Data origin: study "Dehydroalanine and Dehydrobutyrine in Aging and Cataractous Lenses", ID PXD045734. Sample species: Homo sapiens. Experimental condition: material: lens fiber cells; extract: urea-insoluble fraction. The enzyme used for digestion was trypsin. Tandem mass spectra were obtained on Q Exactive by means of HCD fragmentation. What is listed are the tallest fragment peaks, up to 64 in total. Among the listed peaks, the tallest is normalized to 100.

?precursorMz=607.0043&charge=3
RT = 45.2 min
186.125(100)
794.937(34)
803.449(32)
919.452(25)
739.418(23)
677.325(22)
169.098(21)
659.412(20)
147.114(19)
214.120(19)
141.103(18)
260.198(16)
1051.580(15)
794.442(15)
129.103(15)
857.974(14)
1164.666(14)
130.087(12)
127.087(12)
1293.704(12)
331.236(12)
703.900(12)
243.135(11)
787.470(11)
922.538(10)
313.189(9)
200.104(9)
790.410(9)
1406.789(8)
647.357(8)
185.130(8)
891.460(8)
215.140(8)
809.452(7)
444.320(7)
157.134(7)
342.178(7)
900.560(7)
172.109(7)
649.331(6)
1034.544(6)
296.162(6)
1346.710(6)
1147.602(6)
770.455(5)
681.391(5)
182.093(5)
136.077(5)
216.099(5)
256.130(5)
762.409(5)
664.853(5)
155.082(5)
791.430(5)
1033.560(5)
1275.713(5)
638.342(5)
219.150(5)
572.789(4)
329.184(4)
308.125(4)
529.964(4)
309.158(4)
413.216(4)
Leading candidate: NVQALEIELQSQLALK plus a sodium ion in place of a proton (+21.982 Da), site not determined
Confidence: fairly confident
From protein: Keratin, type I cytoskeletal 10 (KRT10, P13645)
Residues: 371-386
Peak identities: 147.11 y1 +K, 260.20 y2 +L, 331.24 y3 +A, 444.32 y4 +L, 659.41 y6 +SQ, 787.47 y7 +Q, 900.56 y8 +L, 1051.58 y9 +E[Cation:Na], 1164.67 y10 +I, 1293.70 y11 +E, 647.36 y11++, 1406.79 y12 +L, 703.90 y12++, 739.42 y13++ +A, 803.45 y14++ +Q, 214.12 b2 +NV, 342.18 b3 +Q, 413.22 b4 +A, 919.45 b8, 129.10 y1-H2O, 130.09 y1-NH3, 1034.54 y9-NH3, 794.44 y14-H2O++, 794.94 y14-NH3++, 186.13 a2, 891.46 a8, 157.13 AL-CO internal, 172.11 QA-CO internal, 185.13 AL internal, 200.10 QA internal, 215.14 LE-CO internal, 216.10 QS internal, 243.14 LE internal, 313.19 QAL internal, 329.18 LQS internal